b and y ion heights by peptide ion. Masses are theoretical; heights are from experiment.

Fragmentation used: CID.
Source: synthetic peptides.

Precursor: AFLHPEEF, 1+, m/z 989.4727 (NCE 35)
424.171 6 y3
469.256 100 b4
521.224 32 y4
566.309 5 b5
658.283 19 y5
695.351 18 b6
771.367 12 y6
824.394 72 b7
918.436 3 y7

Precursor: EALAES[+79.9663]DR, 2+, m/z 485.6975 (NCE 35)
175.119 15 y1
201.087 23 b2
290.146 11 y2
293.597 2 y4^2+
314.171 16 b3
329.116 9 y5^2+
385.208 40 b4
421.176 14 y7^2+
457.144 100 y3
514.251 6 b5
586.187 79 y4
657.224 77 y5
681.249 4 b6
770.308 16 y6
796.276 5 b7
841.345 6 y7

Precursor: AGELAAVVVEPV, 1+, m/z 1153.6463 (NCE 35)
612.335 9 b7
641.387 2 y6
711.404 21 b8
712.424 2 y7
783.461 1 y8
810.472 24 b9
939.515 100 b10
1036.567 7 b11

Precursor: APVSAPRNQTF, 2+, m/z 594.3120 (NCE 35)
169.097 3 b2
267.134 5 y2
268.166 10 b3
355.198 9 b4
381.698 2 y6^2+
417.217 2 y7^2+
426.235 22 b5
461.249 5 b9^2+
510.267 5 y9^2+
511.773 30 b10^2+
558.793 30 y10^2+
665.337 2 y5
679.389 2 b7
762.389 100 y6
793.432 2 b8
833.426 18 y7
920.458 46 y8
921.490 23 b9
1019.527 13 y9
1022.538 2 b10